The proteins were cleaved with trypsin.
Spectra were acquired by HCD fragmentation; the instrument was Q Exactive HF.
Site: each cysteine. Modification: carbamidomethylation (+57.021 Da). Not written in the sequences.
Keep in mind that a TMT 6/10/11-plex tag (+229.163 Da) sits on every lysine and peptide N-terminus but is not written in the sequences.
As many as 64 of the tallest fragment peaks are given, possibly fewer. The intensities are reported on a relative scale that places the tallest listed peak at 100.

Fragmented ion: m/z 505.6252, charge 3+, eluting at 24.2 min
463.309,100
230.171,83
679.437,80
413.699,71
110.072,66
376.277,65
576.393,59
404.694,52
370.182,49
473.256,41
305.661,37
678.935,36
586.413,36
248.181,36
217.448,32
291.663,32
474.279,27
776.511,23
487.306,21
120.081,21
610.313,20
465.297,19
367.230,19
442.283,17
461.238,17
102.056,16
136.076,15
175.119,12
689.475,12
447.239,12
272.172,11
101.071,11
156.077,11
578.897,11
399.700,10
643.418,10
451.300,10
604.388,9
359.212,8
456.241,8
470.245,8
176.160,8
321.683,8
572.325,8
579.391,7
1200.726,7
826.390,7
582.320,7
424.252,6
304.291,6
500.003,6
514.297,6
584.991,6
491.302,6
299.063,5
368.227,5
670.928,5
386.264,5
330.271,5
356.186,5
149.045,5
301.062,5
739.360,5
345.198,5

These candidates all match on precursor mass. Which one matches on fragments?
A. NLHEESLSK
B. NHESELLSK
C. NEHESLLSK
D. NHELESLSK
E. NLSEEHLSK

C fits best. Ion matches (b and y): 4 for A, 9 for B, 13 for C, 6 for D and 4 for E.

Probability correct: 0.99
Matched peaks:
mz,ion
102.06,imm E
110.07,imm H
230.17,intact tag
305.66,b_3++
370.18,b_4++
376.28,y_1
404.69,b_5-H2O++
413.70,b_5++
461.24,b_6-H2O++
463.31,y_2
470.25,b_6++
473.26,b_2
576.39,y_3
582.32,a_3
610.31,b_3
689.48,y_4
739.36,b_4
776.51,y_5
826.39,b_5